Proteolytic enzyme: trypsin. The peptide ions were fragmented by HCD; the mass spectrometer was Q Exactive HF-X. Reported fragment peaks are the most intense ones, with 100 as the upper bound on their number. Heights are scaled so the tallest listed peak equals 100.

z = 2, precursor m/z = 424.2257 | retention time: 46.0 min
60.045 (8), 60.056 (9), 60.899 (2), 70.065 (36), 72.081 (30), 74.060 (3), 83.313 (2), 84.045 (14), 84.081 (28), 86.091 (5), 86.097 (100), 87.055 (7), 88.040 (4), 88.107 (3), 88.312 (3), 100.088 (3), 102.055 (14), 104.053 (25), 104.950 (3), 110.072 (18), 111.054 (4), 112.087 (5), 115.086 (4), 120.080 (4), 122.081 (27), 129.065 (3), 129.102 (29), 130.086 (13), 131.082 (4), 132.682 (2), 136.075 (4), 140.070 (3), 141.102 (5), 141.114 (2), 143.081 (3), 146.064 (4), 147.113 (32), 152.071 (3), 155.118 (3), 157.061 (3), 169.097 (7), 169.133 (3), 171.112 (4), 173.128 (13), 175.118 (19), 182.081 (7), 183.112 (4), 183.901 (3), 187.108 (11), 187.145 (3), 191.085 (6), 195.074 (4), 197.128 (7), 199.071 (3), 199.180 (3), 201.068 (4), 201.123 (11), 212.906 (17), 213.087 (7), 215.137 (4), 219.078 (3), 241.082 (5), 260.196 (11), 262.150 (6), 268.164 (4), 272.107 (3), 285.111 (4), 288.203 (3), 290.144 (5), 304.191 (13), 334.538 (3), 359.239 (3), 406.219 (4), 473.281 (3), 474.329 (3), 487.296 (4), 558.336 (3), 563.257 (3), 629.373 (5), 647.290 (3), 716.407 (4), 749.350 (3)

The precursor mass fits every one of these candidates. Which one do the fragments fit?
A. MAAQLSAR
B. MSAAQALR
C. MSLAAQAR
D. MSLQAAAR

Candidate B.

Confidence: 0.99
Peak annotations:
  175.12 y1 +R
  288.20 y2 +L
  359.24 y3 +A
  487.30 y4 +Q
  558.34 y5 +A
  629.37 y6 +A
  716.41 y7 +S
  219.08 b2 +MS
  201.07 b2-H2O
  272.11 b3-H2O
  191.09 a2
  60.05 immonium S
  84.05 immonium Q-NH3
  86.10 immonium L/I
  104.05 immonium M
  112.09 immonium R-NH3